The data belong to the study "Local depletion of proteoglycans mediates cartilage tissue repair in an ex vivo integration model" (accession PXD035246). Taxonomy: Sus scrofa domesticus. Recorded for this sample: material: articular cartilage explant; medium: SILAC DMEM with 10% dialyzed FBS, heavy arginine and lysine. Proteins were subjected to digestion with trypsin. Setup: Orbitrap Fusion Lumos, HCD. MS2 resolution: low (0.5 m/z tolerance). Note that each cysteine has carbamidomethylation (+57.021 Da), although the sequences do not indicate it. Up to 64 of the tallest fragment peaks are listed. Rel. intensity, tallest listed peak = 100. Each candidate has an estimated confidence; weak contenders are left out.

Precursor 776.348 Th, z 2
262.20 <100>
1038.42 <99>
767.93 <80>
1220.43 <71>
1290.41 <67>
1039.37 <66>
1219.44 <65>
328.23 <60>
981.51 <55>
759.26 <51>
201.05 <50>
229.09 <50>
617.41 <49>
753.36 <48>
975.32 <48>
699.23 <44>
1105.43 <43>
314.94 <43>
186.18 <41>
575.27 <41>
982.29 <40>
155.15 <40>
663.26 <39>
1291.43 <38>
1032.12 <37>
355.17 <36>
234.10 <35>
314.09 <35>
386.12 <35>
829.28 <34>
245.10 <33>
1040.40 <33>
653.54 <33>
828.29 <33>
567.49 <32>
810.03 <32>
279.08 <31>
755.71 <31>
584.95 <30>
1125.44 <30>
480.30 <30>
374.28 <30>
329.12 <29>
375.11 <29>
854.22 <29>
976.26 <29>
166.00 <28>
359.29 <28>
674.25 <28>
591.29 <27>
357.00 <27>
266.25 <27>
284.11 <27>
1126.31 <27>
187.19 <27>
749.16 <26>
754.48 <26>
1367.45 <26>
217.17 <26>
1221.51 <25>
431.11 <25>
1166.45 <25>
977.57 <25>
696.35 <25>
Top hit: FNADEFENMVAEK(+8)
P(correct): 0.99
Elemental formula: C61[13C]6H98N14[15N]2O24S
Theoretical neutral mass: 1550.6803 Da
Explained intensity: 23%
Bond coverage: 8 of 12
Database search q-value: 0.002
Observed mass: 1550.681 Da
Stretches of unproven order: F1-N2, D4-E5, N8-V10
Labelled peaks: y1+ = 155.15, y2+ = 284.11, y3+ = 355.17, y6+ = 699.23, y7+ = 828.29, y8+ = 975.32, y10+ = 1219.44, y11+ = 1290.41, b2+ = 262.20, b4-NH3+ = 431.11, a2+ = 234.10, y8+ iso1 = 976.26, y11+ iso1 = 1291.43